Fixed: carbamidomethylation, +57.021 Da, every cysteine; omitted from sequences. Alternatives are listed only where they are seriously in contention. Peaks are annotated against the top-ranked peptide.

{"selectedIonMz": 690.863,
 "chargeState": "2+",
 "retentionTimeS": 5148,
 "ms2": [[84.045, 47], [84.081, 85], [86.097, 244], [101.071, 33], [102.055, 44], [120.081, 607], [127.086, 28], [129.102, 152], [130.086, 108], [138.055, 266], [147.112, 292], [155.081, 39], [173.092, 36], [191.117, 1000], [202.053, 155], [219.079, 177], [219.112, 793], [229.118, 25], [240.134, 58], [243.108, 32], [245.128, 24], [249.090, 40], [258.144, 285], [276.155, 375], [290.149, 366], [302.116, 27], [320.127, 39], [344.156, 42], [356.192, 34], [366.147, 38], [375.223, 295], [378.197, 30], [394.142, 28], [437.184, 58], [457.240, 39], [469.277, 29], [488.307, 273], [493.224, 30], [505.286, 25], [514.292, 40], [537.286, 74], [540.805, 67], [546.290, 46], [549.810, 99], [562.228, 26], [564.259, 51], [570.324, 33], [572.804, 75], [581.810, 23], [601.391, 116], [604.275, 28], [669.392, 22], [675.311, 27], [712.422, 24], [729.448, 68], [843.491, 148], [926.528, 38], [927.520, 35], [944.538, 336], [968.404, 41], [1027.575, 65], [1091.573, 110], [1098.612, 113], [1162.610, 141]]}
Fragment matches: 147.112 y1 +K, 276.155 y2 +E, 375.223 y3 +V, 488.307 y4 +L, 601.391 y5 +I, 729.448 y6 +Q, 843.491 y7 +N, 944.538 y8 +T, 1091.573 y9 +M[Oxidation], 546.290 y9++, 1162.610 y10 +A, 581.810 y10++, 219.112 b2 +AF, 290.149 b3 +A, 437.184 b4 +M[Oxidation], 129.102 y1-H2O, 130.086 y1-NH3, 258.144 y2-H2O, 712.422 y6-NH3, 926.528 y8-H2O, 927.520 y8-NH3, 1027.575 y9-CH4SO, 514.292 y9-CH4SO++, 537.286 y9-H2O++, 1098.612 y10-CH4SO, 549.810 y10-CH4SO++, 572.804 y10-H2O++, 191.117 a2, 219.079 int. AM[Oxidation], 229.118 int. VE, 243.108 int. NQ, 249.090 int. M[Oxidation]T, 302.116 int. AM[Oxidation]T-H2O, 320.127 int. AM[Oxidation]T, 344.156 int. TNQ, 356.192 int. NQI, 366.147 int. FAM[Oxidation], 457.240 int. TNQI, 469.277 int. NQIL, 84.045 immonium E-H2O, 84.081 immonium K-NH3, 86.097 immonium L/I, 101.071 immonium Q, 102.055 immonium E, 120.081 immonium F
Peptide call: AFAM[Oxidation]TNQILVEK [99%]
Modified residues: oxidation on M4; Calculated mass: 1379.7119 Da; Share of listed intensity explained: 88%; Bonds covered: 10 of 11; Organism: Homo sapiens; Measured neutral mass: 1379.711 Da; Order not shown by the fragments: A1-F2

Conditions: Origin (species): Homo sapiens. Recorded for this sample: material: liver tissue; extract: insoluble fraction (RIPA pellet re-extraction). Enzymatic digestion was performed using trypsin. The instrument was Q Exactive Plus, and the fragmentation method was HCD.